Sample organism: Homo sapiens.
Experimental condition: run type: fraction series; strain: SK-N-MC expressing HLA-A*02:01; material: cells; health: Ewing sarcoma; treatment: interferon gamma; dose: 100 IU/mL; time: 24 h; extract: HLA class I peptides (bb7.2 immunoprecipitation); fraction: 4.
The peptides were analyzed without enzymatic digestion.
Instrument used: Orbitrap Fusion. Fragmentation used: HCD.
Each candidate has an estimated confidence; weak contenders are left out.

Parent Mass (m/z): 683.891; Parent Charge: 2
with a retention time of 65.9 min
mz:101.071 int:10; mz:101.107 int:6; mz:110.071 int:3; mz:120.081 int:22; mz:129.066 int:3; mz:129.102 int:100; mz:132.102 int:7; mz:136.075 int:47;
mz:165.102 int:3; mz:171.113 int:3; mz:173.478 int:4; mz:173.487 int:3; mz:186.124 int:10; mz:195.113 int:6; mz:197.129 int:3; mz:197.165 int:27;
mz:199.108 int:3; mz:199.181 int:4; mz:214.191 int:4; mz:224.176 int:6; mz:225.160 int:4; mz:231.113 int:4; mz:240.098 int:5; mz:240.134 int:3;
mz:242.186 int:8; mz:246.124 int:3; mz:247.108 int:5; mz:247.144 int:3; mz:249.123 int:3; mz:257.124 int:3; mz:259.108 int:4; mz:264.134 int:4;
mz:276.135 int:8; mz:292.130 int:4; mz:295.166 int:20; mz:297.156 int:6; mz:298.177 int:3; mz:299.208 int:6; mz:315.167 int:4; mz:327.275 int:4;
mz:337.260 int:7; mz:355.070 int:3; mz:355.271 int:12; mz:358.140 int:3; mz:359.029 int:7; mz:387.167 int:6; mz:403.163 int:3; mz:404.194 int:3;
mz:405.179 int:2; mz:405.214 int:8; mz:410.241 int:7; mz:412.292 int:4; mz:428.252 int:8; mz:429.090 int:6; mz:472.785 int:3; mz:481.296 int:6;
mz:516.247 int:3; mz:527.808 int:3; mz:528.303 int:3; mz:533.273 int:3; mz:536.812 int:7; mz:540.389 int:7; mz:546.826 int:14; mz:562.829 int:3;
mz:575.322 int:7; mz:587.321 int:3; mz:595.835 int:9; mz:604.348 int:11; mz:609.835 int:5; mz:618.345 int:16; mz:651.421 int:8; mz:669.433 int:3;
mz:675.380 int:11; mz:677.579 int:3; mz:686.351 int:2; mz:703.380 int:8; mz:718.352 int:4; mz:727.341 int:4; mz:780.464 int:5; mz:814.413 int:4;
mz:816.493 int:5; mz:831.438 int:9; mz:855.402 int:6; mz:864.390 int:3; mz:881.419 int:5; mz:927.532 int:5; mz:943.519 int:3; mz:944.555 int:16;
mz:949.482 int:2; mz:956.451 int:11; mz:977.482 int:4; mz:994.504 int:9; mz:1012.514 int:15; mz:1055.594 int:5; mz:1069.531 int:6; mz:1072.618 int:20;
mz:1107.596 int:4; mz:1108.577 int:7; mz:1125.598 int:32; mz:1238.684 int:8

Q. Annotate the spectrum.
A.
mz,ion
132.102,y1
295.166,y2
1012.514,y8
1125.598,y9
1238.684,y10
242.186,b2
355.271,b3
412.292,b4
540.389,b5
669.433,b6
816.493,b7
944.555,b8
472.785,b8++
1072.618,b9
536.812,b9++
618.345,b10++
405.214,y3-H2O
533.273,y4-H2O
994.504,y8-H2O
1107.596,y9-H2O
1108.577,y9-NH3
224.176,b2-H2O
225.160,b2-NH3
337.260,b3-H2O
651.421,b6-H2O
927.532,b8-NH3
1055.594,b9-NH3
527.808,b9-H2O++
528.303,b9-NH3++
609.835,b10-NH3++
101.107,a1
214.191,a2
327.275,a3
675.380,precursor-NH3++
171.113,int LG
186.124,int GK
257.124,int QQ
264.134,int QY-CO
276.135,int FQ
292.130,int QY
297.156,int GKE-H2O
299.208,int LGK
315.167,int GKE
387.167,int EFQ-H2O
404.194,int FQQ
405.179,int EFQ
428.252,int LGKE
101.071,imm. Q
120.081,imm. F
136.075,imm. Y

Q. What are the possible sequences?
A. {"KILGKEFQQYL": 0.99}

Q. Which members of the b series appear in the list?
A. b2, b3, b4, b5, b6, b7, b8, b9 and b10.

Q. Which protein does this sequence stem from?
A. Importin-5 (IPO5, O00410), residues 613 to 623.